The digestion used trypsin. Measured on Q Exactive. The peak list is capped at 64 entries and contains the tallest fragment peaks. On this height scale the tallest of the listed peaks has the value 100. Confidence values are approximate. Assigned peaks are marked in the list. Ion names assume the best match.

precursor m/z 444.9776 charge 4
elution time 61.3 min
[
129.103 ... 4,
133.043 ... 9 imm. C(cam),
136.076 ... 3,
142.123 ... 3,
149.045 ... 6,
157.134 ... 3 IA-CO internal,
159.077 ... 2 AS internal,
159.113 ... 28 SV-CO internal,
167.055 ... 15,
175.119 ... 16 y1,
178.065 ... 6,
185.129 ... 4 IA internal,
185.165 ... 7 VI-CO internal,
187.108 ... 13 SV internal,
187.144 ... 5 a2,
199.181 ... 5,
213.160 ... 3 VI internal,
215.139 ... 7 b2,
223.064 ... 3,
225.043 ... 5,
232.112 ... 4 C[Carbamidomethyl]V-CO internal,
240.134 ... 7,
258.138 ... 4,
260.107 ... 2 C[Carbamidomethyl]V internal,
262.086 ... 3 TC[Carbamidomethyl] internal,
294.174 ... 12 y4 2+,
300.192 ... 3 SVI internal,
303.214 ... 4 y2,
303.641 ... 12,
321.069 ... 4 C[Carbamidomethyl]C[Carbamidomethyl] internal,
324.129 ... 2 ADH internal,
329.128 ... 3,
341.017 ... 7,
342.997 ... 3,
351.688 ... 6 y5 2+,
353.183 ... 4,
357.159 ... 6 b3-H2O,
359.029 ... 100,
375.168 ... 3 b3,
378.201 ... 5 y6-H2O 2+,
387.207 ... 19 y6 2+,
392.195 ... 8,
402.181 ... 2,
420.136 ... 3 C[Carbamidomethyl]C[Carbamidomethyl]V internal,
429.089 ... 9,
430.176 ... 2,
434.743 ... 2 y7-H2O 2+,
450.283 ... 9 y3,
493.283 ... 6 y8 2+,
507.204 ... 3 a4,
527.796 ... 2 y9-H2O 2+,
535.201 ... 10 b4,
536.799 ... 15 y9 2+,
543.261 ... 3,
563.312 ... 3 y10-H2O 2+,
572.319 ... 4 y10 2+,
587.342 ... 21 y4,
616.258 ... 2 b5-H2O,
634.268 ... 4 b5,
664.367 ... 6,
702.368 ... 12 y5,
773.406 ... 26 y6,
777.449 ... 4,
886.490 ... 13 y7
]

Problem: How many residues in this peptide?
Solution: The peptide is 15 residues long.

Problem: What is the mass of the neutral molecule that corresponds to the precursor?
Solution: It comes to 1775.881 Da, via (m/z − 1.00728) × 4.

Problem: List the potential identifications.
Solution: LTC[Carbamidomethyl]C[Carbamidomethyl]VASVIADHFKR
Posterior probability: 0.99

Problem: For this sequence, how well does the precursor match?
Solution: A theoretical m/z of 444.9776 puts the error at +0.1 ppm.

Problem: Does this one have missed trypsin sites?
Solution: Yes, 1: after K14.